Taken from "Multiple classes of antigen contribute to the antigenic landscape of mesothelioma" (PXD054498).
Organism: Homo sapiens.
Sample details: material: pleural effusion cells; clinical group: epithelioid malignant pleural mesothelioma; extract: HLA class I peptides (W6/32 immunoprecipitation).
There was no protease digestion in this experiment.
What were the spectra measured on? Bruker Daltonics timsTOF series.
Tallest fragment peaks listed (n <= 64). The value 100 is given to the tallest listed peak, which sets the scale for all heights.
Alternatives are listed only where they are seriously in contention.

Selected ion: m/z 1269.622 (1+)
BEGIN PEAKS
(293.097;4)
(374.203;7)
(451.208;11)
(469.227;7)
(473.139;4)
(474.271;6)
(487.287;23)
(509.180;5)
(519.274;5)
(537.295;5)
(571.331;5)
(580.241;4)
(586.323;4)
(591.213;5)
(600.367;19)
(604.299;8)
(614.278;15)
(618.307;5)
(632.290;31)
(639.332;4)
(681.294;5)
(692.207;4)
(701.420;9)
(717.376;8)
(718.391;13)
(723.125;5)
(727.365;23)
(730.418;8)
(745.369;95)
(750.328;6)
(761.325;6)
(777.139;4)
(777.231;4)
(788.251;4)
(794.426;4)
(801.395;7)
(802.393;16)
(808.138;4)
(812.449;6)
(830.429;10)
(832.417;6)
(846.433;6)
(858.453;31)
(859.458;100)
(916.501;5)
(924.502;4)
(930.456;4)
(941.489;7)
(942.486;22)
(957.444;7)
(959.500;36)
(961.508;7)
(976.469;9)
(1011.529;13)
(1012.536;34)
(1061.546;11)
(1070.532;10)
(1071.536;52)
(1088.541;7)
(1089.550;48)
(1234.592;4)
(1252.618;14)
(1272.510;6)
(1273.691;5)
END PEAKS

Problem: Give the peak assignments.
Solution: 374.20 is int PIY; 469.23 is b4; 487.29 is int PIYI; 600.37 is int PIYII; 604.30 is a5; 614.28 is b5-H2O; 632.29 is b5; 701.42 is int PIYIIT; 717.38 is a6; 727.37 is b6-H2O; 745.37 is b6; 801.40 is y6; 858.45 is b7; 941.49 is b8-H2O; 959.50 is b8; 1011.53 is y8; 1070.53 is b9-H2O; 1088.54 is b9

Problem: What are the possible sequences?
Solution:
#1 EEPIYIITEY [0.99]

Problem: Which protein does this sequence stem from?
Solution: Tyrosine-protein kinase Lyn (LYN, P07948), residues 312 to 321.

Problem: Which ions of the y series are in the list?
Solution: y6 and y8.

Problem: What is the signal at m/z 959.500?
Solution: The peak at m/z 959.500 is assigned to b8, which represents the first 8 residues (EEPIYIIT), charge 1+.